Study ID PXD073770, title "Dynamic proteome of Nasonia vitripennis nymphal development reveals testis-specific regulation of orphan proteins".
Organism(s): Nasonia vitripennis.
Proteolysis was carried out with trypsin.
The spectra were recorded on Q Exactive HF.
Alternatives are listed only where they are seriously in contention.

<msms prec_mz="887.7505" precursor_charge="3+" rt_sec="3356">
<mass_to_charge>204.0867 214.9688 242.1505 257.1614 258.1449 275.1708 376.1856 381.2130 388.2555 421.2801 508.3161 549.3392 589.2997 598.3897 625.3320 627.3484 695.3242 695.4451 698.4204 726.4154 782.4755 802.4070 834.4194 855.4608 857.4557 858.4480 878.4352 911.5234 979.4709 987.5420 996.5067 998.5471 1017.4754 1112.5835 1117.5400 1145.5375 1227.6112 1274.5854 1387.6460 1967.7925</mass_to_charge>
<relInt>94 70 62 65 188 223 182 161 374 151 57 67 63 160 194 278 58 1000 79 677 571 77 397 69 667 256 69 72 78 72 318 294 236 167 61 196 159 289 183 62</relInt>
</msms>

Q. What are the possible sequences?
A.
1) LRDIEVMC[Carbamidomethyl]QEC[Carbamidomethyl]DNSESPPIIQK	99%

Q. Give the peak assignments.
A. y2 at 275.1708, y3 at 388.2555, y5 at 598.3897, y6 at 695.4451, y7 at 782.4755, y8 at 911.5234, y9 at 998.5471, y10 at 1112.5835, y11 at 1227.6112, y12 at 1387.6460, b5 at 627.3484, b6 at 726.4154, b7 at 857.4557, b8 at 1017.4754, b9 at 1145.5375, b10 at 1274.5854, y2-H2O at 257.1614, y2-NH3 at 258.1449, a6 at 698.4204, a9 at 1117.5400, int(IQ) at 242.1505, int(PPII) at 421.2801, int(PPIIQ) at 549.3392